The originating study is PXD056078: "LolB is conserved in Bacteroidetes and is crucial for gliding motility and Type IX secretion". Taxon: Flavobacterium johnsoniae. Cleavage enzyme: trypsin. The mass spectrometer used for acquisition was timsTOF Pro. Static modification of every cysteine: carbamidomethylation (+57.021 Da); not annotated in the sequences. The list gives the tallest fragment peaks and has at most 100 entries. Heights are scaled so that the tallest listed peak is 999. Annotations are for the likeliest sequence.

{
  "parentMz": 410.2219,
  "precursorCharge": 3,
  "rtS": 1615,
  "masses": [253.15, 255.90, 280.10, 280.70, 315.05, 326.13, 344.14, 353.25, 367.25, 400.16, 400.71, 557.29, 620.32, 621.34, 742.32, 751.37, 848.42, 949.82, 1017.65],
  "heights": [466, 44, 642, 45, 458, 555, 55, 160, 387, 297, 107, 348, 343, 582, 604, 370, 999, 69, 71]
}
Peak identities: y4^2 253.15 | y5 620.32 | y6 751.37 | y7 848.42
ID: LPGIPMDETKK - fairly high
Formula: C54H93N13O17S
Calculated monoisotopic mass: 1227.6533 Da
Error: -7.7 ppm
Explained intensity: 33%
Backbone bonds with an ion: 4 of 10
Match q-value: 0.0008
From protein: Starch-binding associating with outer membrane (SAMN05444388_101373, A0A1M5GES7)
Residues: 129-139
Precursor neutral mass: 1227.644 Da
Order not fixed by the main ion series: L1-I4, E8-K11